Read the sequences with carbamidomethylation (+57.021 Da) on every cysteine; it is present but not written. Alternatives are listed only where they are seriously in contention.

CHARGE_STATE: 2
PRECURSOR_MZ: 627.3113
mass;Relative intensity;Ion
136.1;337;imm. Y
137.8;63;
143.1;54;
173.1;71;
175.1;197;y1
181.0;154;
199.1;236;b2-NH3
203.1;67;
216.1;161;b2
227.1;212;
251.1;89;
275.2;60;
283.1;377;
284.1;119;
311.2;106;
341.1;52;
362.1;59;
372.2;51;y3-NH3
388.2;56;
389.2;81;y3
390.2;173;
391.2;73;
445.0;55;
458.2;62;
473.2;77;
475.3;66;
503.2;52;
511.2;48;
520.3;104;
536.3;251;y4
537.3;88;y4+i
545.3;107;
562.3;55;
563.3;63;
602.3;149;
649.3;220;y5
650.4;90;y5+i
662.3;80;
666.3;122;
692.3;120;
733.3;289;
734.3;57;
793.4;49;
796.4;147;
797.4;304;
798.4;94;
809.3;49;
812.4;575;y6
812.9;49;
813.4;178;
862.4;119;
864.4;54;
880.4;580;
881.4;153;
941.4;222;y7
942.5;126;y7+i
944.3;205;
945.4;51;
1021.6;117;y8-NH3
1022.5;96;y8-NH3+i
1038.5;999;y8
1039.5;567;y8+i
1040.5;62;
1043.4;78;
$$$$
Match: SQPEYLFVDR - 99%
Mods: none
Calculated mass: 1252.6088 Da
Mass error: -0.6 ppm
Share of listed intensity explained: 45%
Bond coverage: 7 of 9
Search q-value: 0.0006
Precursor neutral mass: 1252.608 Da

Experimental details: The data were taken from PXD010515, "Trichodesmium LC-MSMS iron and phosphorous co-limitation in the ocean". The sample was sourced from Trichodesmium erythraeum IMS101. Enzymatic digestion was performed using trypsin. Recorded on Orbitrap Fusion. Fragment masses are of low resolution, good to about 0.5 m/z.